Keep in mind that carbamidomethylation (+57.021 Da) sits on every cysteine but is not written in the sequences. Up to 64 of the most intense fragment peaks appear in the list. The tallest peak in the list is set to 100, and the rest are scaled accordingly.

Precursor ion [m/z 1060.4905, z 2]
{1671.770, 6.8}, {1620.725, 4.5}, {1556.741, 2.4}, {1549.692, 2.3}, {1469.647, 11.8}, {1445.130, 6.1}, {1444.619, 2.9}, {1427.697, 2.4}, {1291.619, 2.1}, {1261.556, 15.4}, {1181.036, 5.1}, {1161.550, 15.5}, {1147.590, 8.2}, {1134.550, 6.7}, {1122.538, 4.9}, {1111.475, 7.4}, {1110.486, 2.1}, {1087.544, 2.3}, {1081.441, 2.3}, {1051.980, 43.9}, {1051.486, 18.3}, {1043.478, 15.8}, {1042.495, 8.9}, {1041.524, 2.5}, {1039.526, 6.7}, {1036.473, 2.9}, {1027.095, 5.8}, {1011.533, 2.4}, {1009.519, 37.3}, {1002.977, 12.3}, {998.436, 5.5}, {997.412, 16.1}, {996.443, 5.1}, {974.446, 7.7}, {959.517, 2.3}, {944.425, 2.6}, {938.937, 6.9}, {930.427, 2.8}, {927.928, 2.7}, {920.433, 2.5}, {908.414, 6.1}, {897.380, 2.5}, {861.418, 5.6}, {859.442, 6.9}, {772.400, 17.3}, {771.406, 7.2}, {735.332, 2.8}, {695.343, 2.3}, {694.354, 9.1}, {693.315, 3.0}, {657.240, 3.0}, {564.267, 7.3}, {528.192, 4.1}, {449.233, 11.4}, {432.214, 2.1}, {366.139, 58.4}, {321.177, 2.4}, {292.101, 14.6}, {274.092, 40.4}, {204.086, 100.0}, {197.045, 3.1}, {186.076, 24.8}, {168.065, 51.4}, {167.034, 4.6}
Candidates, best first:
1) DKQQAEENEKNLEDQSSK, 99%
PTMs: none
Theoretical neutral mass: 2118.9665 Da
Intensity explained: 19%
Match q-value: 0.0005
Source protein: Raftlin (RFTN1, Q14699)
Organism: Homo sapiens
Observed mass: 2118.966 Da
Order not fixed by the main ion series: N8-K10, N11-L12, S16-K18
Annotation:
y3: 321.177
y4-NH3: 432.214
y4: 449.233
y5: 564.267
y6: 693.315
y8: 920.433
y16-NH3++: 930.427
y16++: 938.937
y17++: 1002.977
p-H2O++: 1051.486
p-NH3++: 1051.980
y11: 1291.619
b12: 1427.697
y13: 1549.692
b13: 1556.741
y14: 1620.725
b14: 1671.770

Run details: Origin (species): Homo sapiens. Recorded for this sample: strain: HEK293T; material: TRIM72-bound microvesicle fraction (size exclusion chromatography); genotype: overexpression of 2xStrep-tagged human TRIM72; time: 48 h after transfection; extract: streptactin affinity purification and size exclusion fraction, FASP digest. Peptides were produced with trypsin as the protease. Fragmentation was carried out by HCD, with Q Exactive as the instrument.